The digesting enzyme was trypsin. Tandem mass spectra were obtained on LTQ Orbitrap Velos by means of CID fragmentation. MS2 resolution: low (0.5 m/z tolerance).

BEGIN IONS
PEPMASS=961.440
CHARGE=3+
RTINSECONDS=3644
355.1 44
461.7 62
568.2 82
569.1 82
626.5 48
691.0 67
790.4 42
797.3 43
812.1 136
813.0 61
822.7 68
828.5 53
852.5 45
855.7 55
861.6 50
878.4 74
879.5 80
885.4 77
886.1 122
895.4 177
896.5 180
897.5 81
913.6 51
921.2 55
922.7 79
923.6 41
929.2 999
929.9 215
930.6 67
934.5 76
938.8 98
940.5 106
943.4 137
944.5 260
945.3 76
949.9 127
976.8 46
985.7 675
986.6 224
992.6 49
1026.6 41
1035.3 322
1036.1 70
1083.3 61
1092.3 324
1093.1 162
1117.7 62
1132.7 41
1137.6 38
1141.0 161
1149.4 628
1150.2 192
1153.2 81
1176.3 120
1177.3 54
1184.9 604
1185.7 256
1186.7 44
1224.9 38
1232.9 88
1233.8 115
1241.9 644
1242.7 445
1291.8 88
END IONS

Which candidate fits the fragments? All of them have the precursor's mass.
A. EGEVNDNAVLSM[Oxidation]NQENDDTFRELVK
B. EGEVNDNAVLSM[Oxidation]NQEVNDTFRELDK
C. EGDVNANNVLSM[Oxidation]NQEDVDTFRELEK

C, peptide EGDVNANNVLSM[Oxidation]NQEDVDTFRELEK.

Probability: 0.99
Fragment annotation:
  568.2 b6-H2O
  626.5 y10++
  797.3 b8-NH3
  812.1 y13++
  895.4 b9-H2O
  896.5 b9-NH3
  897.5 b9-NH3 M+1
  913.6 b9
  922.7 y7
  929.2 y15++
  985.7 y16++
  1035.3 y17++
  1092.3 y18++
  1149.4 y19++
  1184.9 y20++
  1241.9 y21++